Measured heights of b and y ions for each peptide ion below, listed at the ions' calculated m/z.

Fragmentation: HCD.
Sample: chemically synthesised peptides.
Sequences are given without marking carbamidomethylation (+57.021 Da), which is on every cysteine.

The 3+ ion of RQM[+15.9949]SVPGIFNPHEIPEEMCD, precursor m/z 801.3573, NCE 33
134.045	4	y1
432.202	2	b3
443.234	2	b8^2
516.768	3	b9^2
519.234	3	b4
573.790	4	b10^2
618.303	33	b5
622.316	3	b11^2
690.846	25	b12^2
715.356	2	b6
755.367	100	b13^2
772.377	9	b7
811.909	59	b14^2
860.435	2	b15^2
885.461	17	b8
924.957	10	b16^2
989.478	27	b17^2
1032.530	10	b9
1054.998	3	b18^2
1146.572	43	b10
1243.625	1	b11
1380.684	2	b12
1509.727	4	b13
1622.811	3	b14

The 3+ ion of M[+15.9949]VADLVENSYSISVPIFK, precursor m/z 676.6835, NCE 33
147.113	100	y1
247.111	12	b2
294.181	30	y2
318.148	21	b3
433.175	14	b4
504.318	84	y4
546.259	21	b5
645.328	16	b6
690.419	30	y6
803.503	21	y7
890.535	37	y8

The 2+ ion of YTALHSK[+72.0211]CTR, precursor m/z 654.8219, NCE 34
175.119	42	y1
265.118	71	b2
276.167	24	y2
336.155	100	b3
449.239	15	b4
586.298	40	b5
873.446	13	b7

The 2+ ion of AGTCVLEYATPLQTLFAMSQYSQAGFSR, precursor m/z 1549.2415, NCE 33
175.119	74	y1
390.144	47	b4
489.213	41	b5
537.278	44	y5
602.297	45	b6
731.339	23	b7
752.369	42	y7
894.403	40	b8
915.432	38	y8
1043.490	27	y9
1130.522	75	y10
1261.563	62	y11
1332.600	100	y12
1479.669	47	y13
1592.753	40	y14
1693.800	38	y15
1821.859	30	y16

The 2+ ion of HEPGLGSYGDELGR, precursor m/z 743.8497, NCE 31
175.119	31	y1
232.140	3	y2
267.109	89	b2
448.709	2	y8^2
474.267	9	y4
533.762	3	y10^2
534.267	4	b5
562.273	2	y11^2
610.799	6	y12^2
646.315	4	y6
678.321	4	b7
809.379	5	y7
841.384	1	b8
953.432	8	y9
1066.516	5	y10
1123.538	2	y11
1220.591	100	y12
1255.559	1	b12
1349.633	2	y13

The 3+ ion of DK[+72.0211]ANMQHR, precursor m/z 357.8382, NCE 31
156.593	2	y2^2
175.119	56	y1
220.622	2	y3^2
286.142	23	y4^2
312.178	67	y2
316.150	25	b2
316.639	1	b5^2
343.164	49	y5^2
378.682	100	y6^2
440.236	58	y3
478.740	14	y7^2
501.230	10	b4
571.277	38	y4
632.271	1	b5
685.320	13	y5
756.357	4	y6

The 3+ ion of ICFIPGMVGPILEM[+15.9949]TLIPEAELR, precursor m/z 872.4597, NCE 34
175.119	19	y1
288.203	14	y2
357.693	6	y6^2
417.246	2	y3
488.283	14	y4
617.325	5	y5
714.378	100	y6
827.462	34	y7
940.546	18	y8
975.479	3	b9
1041.594	17	y9
1188.629	3	y10
1317.672	4	y11

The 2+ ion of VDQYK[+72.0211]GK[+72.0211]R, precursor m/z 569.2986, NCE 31
175.119	47	y1
215.103	33	b2
316.690	8	y4^2
343.161	34	b3
375.235	5	y2
382.185	1	b6^2
398.222	9	y5^2
432.257	100	y3
462.251	8	y6^2
506.225	6	b4
519.764	1	y7^2
632.373	63	y4
706.341	3	b5
763.362	1	b6
795.436	67	y5
923.495	29	y6
963.478	1	b7
1038.521	30	y7

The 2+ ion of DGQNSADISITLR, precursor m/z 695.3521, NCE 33
173.056	37	b2
175.119	93	y1
288.203	21	y2
301.114	27	b3
389.251	40	y3
415.157	9	b4
502.189	6	b5
502.335	18	y4
589.367	92	y5
702.451	93	y6
817.478	100	y7
888.515	85	y8
975.547	91	y9
1089.590	99	y10

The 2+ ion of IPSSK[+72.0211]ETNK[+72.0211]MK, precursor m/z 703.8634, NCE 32
147.113	15	y1
211.144	12	b2
278.153	7	y2
298.176	5	b3
465.232	4	b8^2
478.269	7	y3
511.763	1	y7^2
565.290	6	b9^2
585.324	4	b5
592.312	8	y4
647.321	100	y10^2
693.360	14	y5
714.367	2	b6
815.415	1	b7
822.403	15	y6
929.457	1	b8
1022.519	6	y7
1109.551	15	y8
1129.573	7	b9
1196.583	37	y9
1260.614	2	b10
1293.635	8	y10

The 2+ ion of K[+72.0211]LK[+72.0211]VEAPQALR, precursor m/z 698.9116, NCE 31
175.119	100	y1
314.207	8	b2
359.240	2	y3
487.299	1	y4
514.324	16	b3
542.311	2	y9^2
584.352	10	y5
613.392	1	b4
655.389	15	y6
784.431	9	y7
883.500	20	y8
910.524	1	b7
1083.616	24	y9
1196.700	4	y10